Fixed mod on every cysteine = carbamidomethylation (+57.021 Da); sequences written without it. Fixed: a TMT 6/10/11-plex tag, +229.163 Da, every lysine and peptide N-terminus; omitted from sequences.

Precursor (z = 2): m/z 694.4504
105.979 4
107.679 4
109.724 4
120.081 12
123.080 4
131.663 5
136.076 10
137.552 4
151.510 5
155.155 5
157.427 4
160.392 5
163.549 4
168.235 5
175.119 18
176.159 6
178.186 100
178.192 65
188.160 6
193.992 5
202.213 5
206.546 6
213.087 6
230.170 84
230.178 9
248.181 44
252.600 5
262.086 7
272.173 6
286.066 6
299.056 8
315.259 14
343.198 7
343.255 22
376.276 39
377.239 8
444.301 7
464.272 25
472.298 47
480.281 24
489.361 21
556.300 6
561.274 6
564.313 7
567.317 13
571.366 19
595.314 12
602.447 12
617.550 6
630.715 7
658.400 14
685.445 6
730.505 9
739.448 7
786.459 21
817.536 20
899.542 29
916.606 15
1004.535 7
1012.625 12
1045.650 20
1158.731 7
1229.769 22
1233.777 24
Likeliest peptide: IEVSQLLK (confidence 0.50); LEVSQILK (confidence 0.50)
The I/L forms fit the peaks equally well.
Ions assigned (best match): intact tag at 230.170; a1 at 315.259; b1 at 343.255; y1 at 376.276; a2 at 444.301; b2 at 472.298; y2 at 489.361; b3 at 571.366; y3 at 602.447; b4 at 658.400; p-H2O(2+) at 685.445; y4 at 730.505; b5 at 786.459; y5 at 817.536; b6 at 899.542; y6 at 916.606; b7 at 1012.625; y7 at 1045.650

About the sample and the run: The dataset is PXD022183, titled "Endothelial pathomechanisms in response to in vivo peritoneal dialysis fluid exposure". Organism(s): Homo sapiens. Peptides were produced with trypsin as the protease. Spectra were acquired by HCD fragmentation; the instrument was Q Exactive.